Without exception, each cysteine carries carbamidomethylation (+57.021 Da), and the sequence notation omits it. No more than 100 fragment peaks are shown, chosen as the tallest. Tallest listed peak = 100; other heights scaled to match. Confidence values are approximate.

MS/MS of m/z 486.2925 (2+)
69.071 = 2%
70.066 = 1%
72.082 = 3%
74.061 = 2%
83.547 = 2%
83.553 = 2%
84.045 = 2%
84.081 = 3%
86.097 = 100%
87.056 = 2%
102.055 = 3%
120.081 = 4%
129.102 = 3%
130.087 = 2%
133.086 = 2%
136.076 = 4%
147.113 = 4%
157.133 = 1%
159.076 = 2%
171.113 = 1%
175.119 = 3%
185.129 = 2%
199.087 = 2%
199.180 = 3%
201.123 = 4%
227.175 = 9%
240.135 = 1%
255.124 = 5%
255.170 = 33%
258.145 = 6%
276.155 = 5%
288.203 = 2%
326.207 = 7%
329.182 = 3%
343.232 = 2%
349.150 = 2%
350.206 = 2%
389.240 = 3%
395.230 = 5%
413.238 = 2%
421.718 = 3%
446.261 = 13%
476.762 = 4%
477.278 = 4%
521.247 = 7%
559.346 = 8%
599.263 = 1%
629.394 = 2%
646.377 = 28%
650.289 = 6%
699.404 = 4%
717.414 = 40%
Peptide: [+27.9949]-IIASIGLEK (85%) or other (15%)
Theoretical neutral mass: 970.5699 Da
Precursor mass error: +0.6 ppm
Cleavages seen: 7 of 8
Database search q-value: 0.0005
Protein match: Probable phosphoinositide phosphatase SAC9 (SAC9, Q7XZU0)
Species: Arabidopsis thaliana
Order not fixed by the main ion series: I1-I2
Fragment ions:
mz,ion
84.05,E-H2O immonium
84.08,K-NH3 immonium
86.10,L/I immonium
102.06,E immonium
129.10,y1-H2O+
130.09,y1-NH3+
147.11,y1+
157.13,int(IA-CO)
159.08,int(AS)
171.11,int(IG)
185.13,int(IA)
201.12,int(SI)
227.18,a2+
255.17,b2+
258.15,y2-H2O+
276.16,y2+
326.21,b3+
329.18,int(ASIG)
350.21,y7-H2O++
389.24,y3+
395.23,b4-H2O+
413.24,b4+
446.26,y4+
559.35,y5+
646.38,y6+
699.40,y7-H2O+
717.41,y7+

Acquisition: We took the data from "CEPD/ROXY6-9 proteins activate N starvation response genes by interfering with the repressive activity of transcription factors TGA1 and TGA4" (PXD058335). Taxonomy: Arabidopsis thaliana. Proteins were subjected to digestion with trypsin. Acquisition instrument: Q Exactive HF. The peak lists were processed by MaxQuant, which moves fragments of known charge to their 1+ m/z.